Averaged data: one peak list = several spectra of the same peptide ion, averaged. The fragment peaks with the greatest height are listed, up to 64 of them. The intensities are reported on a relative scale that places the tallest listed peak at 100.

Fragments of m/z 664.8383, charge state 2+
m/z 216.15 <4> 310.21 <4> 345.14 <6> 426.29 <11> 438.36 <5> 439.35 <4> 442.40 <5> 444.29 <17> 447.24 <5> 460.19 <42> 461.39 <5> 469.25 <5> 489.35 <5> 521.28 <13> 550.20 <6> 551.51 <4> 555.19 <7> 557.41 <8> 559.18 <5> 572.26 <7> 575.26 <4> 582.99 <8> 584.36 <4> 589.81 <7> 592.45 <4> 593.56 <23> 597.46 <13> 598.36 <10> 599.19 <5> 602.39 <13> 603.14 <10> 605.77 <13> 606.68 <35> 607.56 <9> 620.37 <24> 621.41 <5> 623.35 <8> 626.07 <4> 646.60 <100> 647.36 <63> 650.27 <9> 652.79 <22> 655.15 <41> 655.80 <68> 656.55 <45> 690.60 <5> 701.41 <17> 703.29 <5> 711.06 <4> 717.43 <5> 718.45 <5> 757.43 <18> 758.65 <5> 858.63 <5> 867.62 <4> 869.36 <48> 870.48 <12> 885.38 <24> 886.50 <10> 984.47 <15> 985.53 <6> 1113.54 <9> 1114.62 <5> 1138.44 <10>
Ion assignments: 460.19 -> y5, 757.43 -> y8, 885.38 -> y9, 984.47 -> y10, 1113.54 -> y11, 557.41 -> y11^2, 216.15 -> b2, 444.29 -> b4, 572.26 -> b5, 701.41 -> b6, 869.36 -> b8, 1138.44 -> b11, 620.37 -> b12^2, 555.19 -> b5-17, 426.29 -> b4-18 or b8-18^2, 655.80 -> prec-18^2, 870.48 -> b8 M+1, 886.50 -> y9 M+1, 985.53 -> y10 M+1, 1114.62 -> y11 M+1
Plausible peptides:
1. NTEVKEPAPATTA, probability 99%
PTMs: none | Elemental formula: C56H93N15O22 | Bond coverage: 8 of 12 | Order not fixed by the main ion series: N1-T2, P7-A8, P9-T11

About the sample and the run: Taxon: Plasmodium falciparum. Fragmentation method: CID. Fragments were measured at unit resolution, so match them within 0.5 m/z.